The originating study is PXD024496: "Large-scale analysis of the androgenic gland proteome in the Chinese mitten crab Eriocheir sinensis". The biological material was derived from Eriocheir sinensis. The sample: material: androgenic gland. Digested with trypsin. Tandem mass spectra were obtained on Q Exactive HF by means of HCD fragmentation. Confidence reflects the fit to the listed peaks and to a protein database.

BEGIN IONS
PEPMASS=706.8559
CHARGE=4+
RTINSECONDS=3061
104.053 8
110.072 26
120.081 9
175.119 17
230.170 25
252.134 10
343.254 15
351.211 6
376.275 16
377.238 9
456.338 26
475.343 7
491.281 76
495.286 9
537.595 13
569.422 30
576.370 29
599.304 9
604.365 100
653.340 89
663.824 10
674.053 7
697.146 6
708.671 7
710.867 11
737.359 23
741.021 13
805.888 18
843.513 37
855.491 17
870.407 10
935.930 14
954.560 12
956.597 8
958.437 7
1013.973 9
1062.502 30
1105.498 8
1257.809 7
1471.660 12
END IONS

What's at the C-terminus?
Arginine, symbol R.

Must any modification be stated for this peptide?
Yes. Mods: a TMT 6/10/11-plex tag on the N-terminus.

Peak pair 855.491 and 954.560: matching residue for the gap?
The distance between the peaks is 99.069, which fits the residue mass of valine (V), 99.068.

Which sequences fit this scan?
  [TMT6plex]-FNLPPGVMEHFETATRDPSFFR 99%

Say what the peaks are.
104.053 imm. M; 110.072 imm. H; 120.081 imm. F; 175.119 y1; 230.170 intact tag; 252.134 int(PPG); 377.238 b1; 491.281 b2; 537.595 y13^3+; 576.370 a3; 599.304 y10^2+; 604.365 b3; 653.340 y5; 663.824 y11^2+; 708.671 y18^3+; 737.359 y12^2+; 741.021 y19^3+; 805.888 y13^2+; 855.491 b6; 870.407 y14^2+; 935.930 y15^2+; 954.560 b7; 1013.973 y17^2+; 1062.502 y18^2+

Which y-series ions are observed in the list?
y1, y5, y10, y11, y12, y13, y14, y15, y17, y18 and y19.

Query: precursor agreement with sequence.
The m/z calculates to 706.8574, so the error is -2.1 ppm.

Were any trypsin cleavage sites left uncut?
No cut occurred after R16, so the count is 1.

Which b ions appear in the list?
b1, b2, b3, b6 and b7.